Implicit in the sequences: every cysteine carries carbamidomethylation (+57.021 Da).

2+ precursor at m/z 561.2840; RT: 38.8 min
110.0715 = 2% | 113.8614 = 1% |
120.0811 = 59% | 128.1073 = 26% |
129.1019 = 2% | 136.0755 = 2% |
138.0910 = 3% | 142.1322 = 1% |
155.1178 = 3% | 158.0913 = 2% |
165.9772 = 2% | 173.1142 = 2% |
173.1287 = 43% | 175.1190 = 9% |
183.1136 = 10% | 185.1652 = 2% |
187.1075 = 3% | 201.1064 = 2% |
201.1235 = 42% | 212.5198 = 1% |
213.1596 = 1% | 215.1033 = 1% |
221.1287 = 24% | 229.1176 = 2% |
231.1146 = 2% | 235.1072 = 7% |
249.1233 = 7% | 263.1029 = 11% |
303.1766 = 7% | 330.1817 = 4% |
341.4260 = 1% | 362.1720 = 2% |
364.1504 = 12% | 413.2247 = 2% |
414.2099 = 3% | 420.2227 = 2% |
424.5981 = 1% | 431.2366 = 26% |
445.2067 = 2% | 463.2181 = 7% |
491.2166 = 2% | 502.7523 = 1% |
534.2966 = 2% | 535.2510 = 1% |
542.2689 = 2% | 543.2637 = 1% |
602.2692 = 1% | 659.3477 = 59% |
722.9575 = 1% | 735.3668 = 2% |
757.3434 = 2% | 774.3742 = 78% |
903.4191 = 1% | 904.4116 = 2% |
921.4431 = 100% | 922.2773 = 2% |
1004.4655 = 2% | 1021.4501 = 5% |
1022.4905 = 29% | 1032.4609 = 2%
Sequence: VTFDVEQGAR (0.99)
Molecular formula: C48H76N14O17
Precursor error: +1.9 ppm
Matched intensity: 87%
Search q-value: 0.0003
Stretches of unproven order: V5-E6, G8-A9
Ion assignments:
110.0715 = 2% ? | 113.8614 = 1% ? |
120.0811 = 59% immonium F | 128.1073 = 26% ? |
129.1019 = 2% ? | 136.0755 = 2% ? |
138.0910 = 3% ? | 142.1322 = 1% ? |
155.1178 = 3% ? | 158.0913 = 2% y1-NH3 |
165.9772 = 2% ? | 173.1142 = 2% ? |
173.1287 = 43% a2 | 175.1190 = 9% y1 |
183.1136 = 10% b2-H2O | 185.1652 = 2% ? |
187.1075 = 3% internal DV-CO | 201.1064 = 2% ? |
201.1235 = 42% b2 | 212.5198 = 1% ? |
213.1596 = 1% ? | 215.1033 = 1% internal DV |
221.1287 = 24% internal TF-CO | 229.1176 = 2% internal VE |
231.1146 = 2% internal TF-H2O | 235.1072 = 7% internal FD-CO |
249.1233 = 7% internal TF | 263.1029 = 11% internal FD |
303.1766 = 7% y3 | 330.1817 = 4% ? |
341.4260 = 1% ? | 362.1720 = 2% internal FDV |
364.1504 = 12% internal TFD | 413.2247 = 2% y4-H2O |
414.2099 = 3% y4-NH3 | 420.2227 = 2% ? |
424.5981 = 1% ? | 431.2366 = 26% y4 |
445.2067 = 2% b4-H2O | 463.2181 = 7% b4 |
491.2166 = 2% internal FDVE | 502.7523 = 1% ? |
534.2966 = 2% ? | 535.2510 = 1% ? |
542.2689 = 2% y5-H2O | 543.2637 = 1% ? |
602.2692 = 1% ? | 659.3477 = 59% y6 |
722.9575 = 1% ? | 735.3668 = 2% ? |
757.3434 = 2% y7-NH3 | 774.3742 = 78% y7 |
903.4191 = 1% ? | 904.4116 = 2% y8-NH3 |
921.4431 = 100% y8 | 922.2773 = 2% ? |
1004.4655 = 2% ? | 1021.4501 = 5% ? |
1022.4905 = 29% y9 | 1032.4609 = 2% ?

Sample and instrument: The biological source of the sample is Bacillus amyloliquefaciens. Proteins were cut into peptides with trypsin. For these measurements the instrument was Q Exactive.